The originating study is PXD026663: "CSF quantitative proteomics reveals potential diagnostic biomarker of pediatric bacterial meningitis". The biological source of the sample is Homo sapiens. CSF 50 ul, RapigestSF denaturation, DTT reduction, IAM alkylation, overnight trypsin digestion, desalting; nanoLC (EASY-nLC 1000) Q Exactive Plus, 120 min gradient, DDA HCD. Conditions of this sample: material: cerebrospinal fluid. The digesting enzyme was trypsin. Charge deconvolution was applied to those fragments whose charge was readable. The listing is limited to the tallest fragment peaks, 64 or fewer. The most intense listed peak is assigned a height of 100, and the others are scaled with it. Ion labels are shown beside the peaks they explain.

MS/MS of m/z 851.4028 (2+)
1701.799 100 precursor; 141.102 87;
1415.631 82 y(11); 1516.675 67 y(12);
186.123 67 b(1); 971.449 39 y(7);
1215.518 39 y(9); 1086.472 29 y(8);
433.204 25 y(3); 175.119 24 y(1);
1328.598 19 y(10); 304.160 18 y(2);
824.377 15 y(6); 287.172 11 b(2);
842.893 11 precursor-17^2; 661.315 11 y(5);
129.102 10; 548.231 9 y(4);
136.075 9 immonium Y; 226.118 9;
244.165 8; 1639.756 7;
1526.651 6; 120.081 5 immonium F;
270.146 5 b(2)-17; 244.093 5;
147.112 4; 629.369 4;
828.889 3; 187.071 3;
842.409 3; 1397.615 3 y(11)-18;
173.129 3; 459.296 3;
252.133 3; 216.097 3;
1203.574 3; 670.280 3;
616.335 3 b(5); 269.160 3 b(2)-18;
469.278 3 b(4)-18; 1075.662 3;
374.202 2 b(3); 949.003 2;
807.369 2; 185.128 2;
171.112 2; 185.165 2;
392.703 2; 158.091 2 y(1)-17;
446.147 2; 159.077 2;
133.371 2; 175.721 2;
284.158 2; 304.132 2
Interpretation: (cam)-KTSLEDFYLDEER
Probability: 0.75
Alternative assignments: K(cam)TSLEDFYLDEER, probability 0.15